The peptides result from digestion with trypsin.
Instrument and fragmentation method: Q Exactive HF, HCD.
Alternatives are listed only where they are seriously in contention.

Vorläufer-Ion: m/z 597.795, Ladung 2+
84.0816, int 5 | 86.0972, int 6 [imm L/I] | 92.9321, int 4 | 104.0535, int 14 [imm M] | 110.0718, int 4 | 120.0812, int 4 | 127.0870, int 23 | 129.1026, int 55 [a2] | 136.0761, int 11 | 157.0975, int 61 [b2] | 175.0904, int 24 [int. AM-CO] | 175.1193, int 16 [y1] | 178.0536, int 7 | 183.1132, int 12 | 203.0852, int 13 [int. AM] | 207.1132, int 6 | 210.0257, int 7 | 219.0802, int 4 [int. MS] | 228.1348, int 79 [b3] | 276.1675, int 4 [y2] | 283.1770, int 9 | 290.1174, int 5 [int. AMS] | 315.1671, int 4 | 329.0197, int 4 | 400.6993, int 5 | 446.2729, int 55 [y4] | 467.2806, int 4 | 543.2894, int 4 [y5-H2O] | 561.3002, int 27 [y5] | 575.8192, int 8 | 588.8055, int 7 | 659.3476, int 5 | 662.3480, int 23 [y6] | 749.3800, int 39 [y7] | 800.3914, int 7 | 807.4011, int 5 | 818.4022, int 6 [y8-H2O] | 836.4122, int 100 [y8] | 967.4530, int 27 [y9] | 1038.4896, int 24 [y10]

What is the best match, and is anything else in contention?
GVAMSSTDGLTR [very strong, 99%]

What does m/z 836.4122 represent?
The ion y8 gives the peak at m/z 836.4122; it corresponds to the last 8 residues (SSTDGLTR), charge 1+.